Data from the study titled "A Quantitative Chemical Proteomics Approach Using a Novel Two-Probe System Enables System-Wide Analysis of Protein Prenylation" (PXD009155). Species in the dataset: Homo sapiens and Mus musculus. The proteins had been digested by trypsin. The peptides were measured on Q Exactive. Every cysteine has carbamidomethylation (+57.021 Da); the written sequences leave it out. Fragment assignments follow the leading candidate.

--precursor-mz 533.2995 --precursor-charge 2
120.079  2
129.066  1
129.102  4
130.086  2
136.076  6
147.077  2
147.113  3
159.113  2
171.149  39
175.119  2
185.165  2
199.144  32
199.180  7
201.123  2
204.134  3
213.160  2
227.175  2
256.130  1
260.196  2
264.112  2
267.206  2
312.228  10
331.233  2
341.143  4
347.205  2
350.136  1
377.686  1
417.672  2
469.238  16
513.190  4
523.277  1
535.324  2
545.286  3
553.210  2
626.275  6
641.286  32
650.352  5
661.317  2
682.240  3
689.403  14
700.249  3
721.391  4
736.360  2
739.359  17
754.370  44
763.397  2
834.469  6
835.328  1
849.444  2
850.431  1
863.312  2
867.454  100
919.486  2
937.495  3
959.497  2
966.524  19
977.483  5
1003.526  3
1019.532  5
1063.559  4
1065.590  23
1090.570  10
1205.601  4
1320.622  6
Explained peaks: y1-H2O 129.10, y1-NH3 130.09, y1 147.11, a2 171.15, VL-CO internal 185.17, b2 199.14, LI-CO internal 199.18, y2 204.13, VL internal 213.16, LI internal 227.18, b3 312.23, y8^2 377.69, y7 641.29, y8-H2O 736.36, y8 754.37, b8 763.40, y9-H2O 849.44, y9-NH3 850.43, y9 867.45, b10 919.49, y10 966.52, precursor 1065.59
Candidate peptides:
  VVLIGDSGVGK with a sodium ion in place of a proton (+21.982 Da); the site is not settled | 0.90
Neutral mass: 1064.584 Da